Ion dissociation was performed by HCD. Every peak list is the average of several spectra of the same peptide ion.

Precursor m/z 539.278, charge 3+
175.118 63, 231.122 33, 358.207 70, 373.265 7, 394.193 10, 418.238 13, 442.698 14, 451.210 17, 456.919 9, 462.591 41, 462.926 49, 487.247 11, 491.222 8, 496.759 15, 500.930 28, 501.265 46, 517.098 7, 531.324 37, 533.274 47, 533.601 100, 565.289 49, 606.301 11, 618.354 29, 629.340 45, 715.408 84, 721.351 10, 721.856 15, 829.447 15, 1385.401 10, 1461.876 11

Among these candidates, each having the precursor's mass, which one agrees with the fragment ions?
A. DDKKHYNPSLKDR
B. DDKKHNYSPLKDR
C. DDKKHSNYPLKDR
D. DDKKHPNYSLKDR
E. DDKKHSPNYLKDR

A, i.e. DDKKHYNPSLKDR. Per candidate, the matched b and y ions number 14 for A, 11 for B, 8 for C, 9 for D and 8 for E.

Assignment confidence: 99%
Fragment assignments: 175.118 [y1], 418.238 [y3], 531.324 [y4], 618.354 [y5], 715.408 [y6], 358.207 [y6++], 829.447 [y7], 496.759 [y8++], 565.289 [y9++], 629.340 [y10++], 462.591 [y11+++], 500.930 [y12+++], 487.247 [b4], 394.193 [b6++], 451.210 [b7++], 721.351 [b12++], 606.301 [b5-H2O], 442.698 [b7-NH3++], 491.222 [b8-NH3++], 533.274 [p-H2O+++], 533.601 [p-NH3+++], 462.926 [y11+++ 13C], 501.265 [y12+++ 13C], 721.856 [b12++ 13C]